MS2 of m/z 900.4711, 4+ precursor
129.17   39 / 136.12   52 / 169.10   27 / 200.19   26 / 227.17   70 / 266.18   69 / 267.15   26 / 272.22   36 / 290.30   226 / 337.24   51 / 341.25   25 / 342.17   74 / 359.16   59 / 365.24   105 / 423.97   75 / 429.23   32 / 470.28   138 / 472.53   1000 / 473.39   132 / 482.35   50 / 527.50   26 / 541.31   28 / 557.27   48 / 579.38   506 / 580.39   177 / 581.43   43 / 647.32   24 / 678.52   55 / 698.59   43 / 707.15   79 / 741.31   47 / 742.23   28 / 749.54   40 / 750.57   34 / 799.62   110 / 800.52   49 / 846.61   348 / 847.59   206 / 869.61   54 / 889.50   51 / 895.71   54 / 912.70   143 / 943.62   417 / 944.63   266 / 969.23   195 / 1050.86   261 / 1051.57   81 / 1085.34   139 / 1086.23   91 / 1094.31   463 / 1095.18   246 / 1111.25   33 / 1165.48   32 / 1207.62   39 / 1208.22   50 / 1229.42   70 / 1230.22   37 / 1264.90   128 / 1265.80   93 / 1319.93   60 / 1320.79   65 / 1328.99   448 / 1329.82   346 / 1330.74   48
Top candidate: AKPQAEDEAPPRPPLPELYSPEDQPPAVPPLPR
Confidence: 0.99
Modified residues: none | Elemental formula: C163H252N42O50 | Theoretical neutral mass: 3597.8467 Da | Precursor error: +2.4 ppm | Matched intensity: 68% | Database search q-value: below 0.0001 | Protein: Pleckstrin homology domain-containing family A member 7 (Plekha7, Q3UIL6) | Protein's organism: Mus musculus | Neutral mass: 3597.855 Da
Identified fragments: imm(Y) = 136.12 | b2 = 200.19 | y2 = 272.22 | y5^2+ = 290.30 | y8^2+ = 423.97 | y9^2+ = 472.53 | y4 = 482.35 | y5 = 579.38 | y5 iso1 = 580.39 | y6 = 678.52 | y13^2+ = 707.15 | y7 = 749.54 | b15^2+ = 799.62 | y8 = 846.61 | y8 iso1 = 847.59 | b8 = 869.61 | b17^2+ = 912.70 | y9 = 943.62 | y9 iso1 = 944.63 | b18^2+ = 969.23 | b19^2+ = 1050.86 | b20-18^2+ = 1085.34 | b20^2+ = 1094.31 | b23^2+ = 1264.90 | b24^2+ = 1328.99

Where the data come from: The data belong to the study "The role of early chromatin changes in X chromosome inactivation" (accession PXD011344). The sample was sourced from Mus musculus. The sample: strain: TX1072 female embryonic stem cell line or derived clone; material: embryonic stem cell nuclear extract; extract: anti-FLAG immunoprecipitation, on-bead digest. Proteolysis was carried out with trypsin. The mass spectrometer used was Orbitrap Fusion, with HCD as the fragmentation method. Fragment m/z values are accurate only to about 0.5.